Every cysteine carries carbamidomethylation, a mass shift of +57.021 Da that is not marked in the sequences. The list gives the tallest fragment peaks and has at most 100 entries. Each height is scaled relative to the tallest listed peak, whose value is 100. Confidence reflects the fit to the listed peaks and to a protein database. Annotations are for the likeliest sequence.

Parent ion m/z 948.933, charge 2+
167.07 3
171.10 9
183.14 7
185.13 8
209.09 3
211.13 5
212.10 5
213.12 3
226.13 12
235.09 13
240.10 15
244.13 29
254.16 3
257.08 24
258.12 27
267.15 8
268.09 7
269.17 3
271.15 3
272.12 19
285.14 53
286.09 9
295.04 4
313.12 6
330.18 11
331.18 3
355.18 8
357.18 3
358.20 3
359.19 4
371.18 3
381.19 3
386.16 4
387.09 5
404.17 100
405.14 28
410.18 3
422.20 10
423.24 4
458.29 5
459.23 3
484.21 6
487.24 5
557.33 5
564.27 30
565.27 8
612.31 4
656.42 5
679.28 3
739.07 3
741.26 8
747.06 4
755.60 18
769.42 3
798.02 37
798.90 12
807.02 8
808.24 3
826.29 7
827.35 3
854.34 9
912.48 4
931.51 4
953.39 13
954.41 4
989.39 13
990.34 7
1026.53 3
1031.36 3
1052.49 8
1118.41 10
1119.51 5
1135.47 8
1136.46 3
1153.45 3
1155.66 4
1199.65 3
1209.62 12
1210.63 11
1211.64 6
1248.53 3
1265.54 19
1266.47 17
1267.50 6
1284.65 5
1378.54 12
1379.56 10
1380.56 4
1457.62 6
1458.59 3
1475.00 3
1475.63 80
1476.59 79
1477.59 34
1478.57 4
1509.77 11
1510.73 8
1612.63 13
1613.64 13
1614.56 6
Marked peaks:
404.17	b(3)-H2O
1475.63	y(11)
1476.59	y(11) 13C
285.14	b(2)
798.02	y(12)-H2O^2+
564.27	y(4)
405.14	b(3)-H2O 13C
257.08	a(2)
1265.54	y(9)
272.12	y(2)
1266.47	y(9) 13C
989.39	y(7)
1613.64	y(12) 13C
1612.63	y(12)
1378.54	y(10)
1379.56	y(10) 13C
422.20	b(3)
1118.41	y(8)
267.15	b(2)-H2O
565.27	y(4) 13C
185.13	y(1)
807.02	y(12)^2+
826.29	y(6)
990.34	y(7) 13C
1457.62	y(11)-H2O
1119.51	y(8) 13C
423.24	b(3) 13C
254.16	y(2)-H2O
167.07	y(1)-H2O
679.28	y(5)
1248.53	y(9)-NH3
827.35	y(6) 13C
Ranking:
  HFHPLFEYFDYESR[Label:13C(6)15N(4)] (confidence 0.99)
PTMs: a heavy SILAC label on R14
Molecular formula: C85[13C]6H115N17[15N]4O24
Theoretical neutral mass: 1895.8507 Da
Backbone bonds with an ion: 11 of 13
Protein: Vacuolar protein sorting-associated protein 35 (VPS35, Q96QK1)
Protein positions: 420-433

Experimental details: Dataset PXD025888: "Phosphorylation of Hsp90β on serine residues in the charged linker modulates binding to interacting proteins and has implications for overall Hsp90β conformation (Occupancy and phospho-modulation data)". Origin (species): Homo sapiens. Recorded on Orbitrap Fusion. Fragment masses are of low resolution, good to about 0.5 m/z.